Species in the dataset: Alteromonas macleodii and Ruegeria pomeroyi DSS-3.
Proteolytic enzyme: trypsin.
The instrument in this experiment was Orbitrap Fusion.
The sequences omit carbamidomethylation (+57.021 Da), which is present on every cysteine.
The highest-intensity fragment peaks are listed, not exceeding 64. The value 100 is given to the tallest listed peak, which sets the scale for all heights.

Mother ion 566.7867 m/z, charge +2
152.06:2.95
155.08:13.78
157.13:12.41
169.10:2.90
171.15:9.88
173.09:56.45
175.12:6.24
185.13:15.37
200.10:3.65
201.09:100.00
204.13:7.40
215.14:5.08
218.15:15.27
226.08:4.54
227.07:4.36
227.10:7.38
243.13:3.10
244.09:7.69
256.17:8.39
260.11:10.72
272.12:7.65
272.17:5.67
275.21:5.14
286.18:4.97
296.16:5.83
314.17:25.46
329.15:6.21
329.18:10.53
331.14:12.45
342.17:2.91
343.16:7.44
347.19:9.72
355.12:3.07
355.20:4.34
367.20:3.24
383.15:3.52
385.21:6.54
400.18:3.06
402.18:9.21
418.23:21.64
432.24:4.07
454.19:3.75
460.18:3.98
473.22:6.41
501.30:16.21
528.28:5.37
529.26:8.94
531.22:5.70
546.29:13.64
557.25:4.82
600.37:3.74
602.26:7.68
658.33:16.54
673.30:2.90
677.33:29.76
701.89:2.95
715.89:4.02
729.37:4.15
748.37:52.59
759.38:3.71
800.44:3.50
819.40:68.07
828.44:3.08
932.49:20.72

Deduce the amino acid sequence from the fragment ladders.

The neutral mass calculated from the precursor m/z 566.7867 and charge 2+ is 1131.559 Da.

y ions, from the C-terminus, starting at water plus a proton (19.018):
y2 218.15: +199.13 = possibly A + K (order not shown)
y3 347.19: +129.04 = E
y4 418.23: +71.04 = A
y5 546.29: +128.06 = Q
y6 677.33: +131.04 = M
y7 748.37: +71.04 = A
y8 819.40: +71.03 = A
y9 932.49: +113.09 = L/I
From: last y ion; to: whole peptide (MH+); difference: 200.08 = possibly A + E (order not shown)

Start at 1.007 (a proton) and follow the b series from the N-terminus:
b2 201.09: +200.08 = possibly A + E (order not shown)
b3 314.17: +113.08 = L/I
b4 385.21: +71.04 = A

Partial sequence: (200.08 Da)LAAMQAE(199.13 Da). Mass does not tell L from I, so L stands for either.

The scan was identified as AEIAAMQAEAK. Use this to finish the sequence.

- AE: calculated 200.080, observed 200.08
- AK: calculated 199.132, observed 199.13
Its calculated mass is 1131.559 Da, and the precursor gives 1131.559.

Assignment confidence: 99%
Annotation: 218.15 [y2] | 347.19 [y3] | 418.23 [y4] | 546.29 [y5] | 677.33 [y6] | 748.37 [y7] | 819.40 [y8] | 932.49 [y9] | 201.09 [b2] | 314.17 [b3] | 385.21 [b4] | 329.18 [y3-H2O] | 528.28 [y5-H2O] | 529.26 [y5-NH3] | 296.16 [b3-H2O] | 367.20 [b4-H2O] | 173.09 [a2] | 286.18 [a3] | 157.13 [internal-IA-CO] | 185.13 [internal-IA] | 200.10 [internal-QA] | 215.14 [internal-EI-CO] | 243.13 [internal-EI] | 256.17 [internal-IAA] | 260.11 [internal-MQ] | 272.12 [internal-AEA] | 329.15 [internal-QAE] | 331.14 [internal-AMQ] | 400.18 [internal-QAEA] | 402.18 [internal-AAMQ] | 460.18 [internal-MQAE]